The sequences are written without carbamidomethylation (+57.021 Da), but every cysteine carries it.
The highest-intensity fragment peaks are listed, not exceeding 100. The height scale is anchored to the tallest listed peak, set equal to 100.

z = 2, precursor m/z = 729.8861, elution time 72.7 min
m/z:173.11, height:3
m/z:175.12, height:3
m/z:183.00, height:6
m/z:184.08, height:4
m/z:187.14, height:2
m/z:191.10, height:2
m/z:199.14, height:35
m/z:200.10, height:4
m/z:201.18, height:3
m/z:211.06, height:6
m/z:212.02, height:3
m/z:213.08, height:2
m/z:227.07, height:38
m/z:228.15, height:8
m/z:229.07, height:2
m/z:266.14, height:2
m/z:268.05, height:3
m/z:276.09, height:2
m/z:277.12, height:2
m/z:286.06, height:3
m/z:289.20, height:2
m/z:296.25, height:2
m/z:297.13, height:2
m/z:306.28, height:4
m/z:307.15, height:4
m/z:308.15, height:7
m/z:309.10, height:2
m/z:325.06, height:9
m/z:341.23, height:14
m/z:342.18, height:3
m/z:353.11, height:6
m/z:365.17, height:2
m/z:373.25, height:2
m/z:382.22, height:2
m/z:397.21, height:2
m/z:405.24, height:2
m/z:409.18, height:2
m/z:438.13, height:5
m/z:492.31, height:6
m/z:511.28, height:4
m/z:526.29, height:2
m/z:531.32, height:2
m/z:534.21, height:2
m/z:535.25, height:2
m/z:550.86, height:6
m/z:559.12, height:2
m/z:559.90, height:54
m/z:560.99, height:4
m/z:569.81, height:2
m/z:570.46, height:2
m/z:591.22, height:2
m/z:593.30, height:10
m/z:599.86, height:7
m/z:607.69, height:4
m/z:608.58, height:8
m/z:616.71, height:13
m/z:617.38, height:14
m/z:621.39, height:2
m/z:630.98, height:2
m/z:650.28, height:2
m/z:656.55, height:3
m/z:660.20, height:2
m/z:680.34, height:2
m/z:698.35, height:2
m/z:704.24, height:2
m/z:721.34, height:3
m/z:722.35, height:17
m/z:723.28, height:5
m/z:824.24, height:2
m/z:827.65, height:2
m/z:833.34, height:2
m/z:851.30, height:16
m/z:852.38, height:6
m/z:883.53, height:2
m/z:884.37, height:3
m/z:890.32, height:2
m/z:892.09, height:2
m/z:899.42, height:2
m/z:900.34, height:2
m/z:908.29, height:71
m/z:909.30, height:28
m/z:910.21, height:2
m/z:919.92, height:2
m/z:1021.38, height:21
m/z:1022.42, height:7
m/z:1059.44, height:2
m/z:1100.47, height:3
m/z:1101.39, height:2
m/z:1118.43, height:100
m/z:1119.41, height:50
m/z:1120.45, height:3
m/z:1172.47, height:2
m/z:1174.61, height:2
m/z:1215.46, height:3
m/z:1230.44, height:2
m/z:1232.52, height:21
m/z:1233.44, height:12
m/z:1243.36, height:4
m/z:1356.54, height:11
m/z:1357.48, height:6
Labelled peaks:
mz,ion
175.12,y1 +R
492.31,y4 +SVM
593.30,y5 +T
722.35,y6 +E
851.30,y7 +E
908.29,y8 +G
1021.38,y9 +L
511.28,y9++
1118.43,y10 +P
559.90,y10++
1232.52,y11 +N
616.71,y11++
227.07,b2 +LL
341.23,b3 +N
438.13,b4 +P
890.32,y8-H2O
1100.47,y10-H2O
1215.46,y11-NH3
199.14,a2
723.28,y6 13C
852.38,y7 13C
909.30,y8 13C
1022.42,y9 13C
1119.41,y10 13C
1233.44,y11 13C
Call: LLNPLGEETSVMR (0.99)
Theoretical neutral mass: 1457.7548 Da | Matched intensity: 69% | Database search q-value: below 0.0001 | Protein match: Phenylalanine--tRNA ligase beta subunit (pheT, D6GSI8) | Position in protein: 541-553 | Taxon: Filifactor alocis

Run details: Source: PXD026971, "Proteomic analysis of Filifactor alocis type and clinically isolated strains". Source species: Filifactor alocis. Digestion of the proteins employed trypsin. Tandem mass spectra were obtained on Orbitrap Fusion by means of HCD fragmentation. MS2 resolution: low (0.5 m/z tolerance).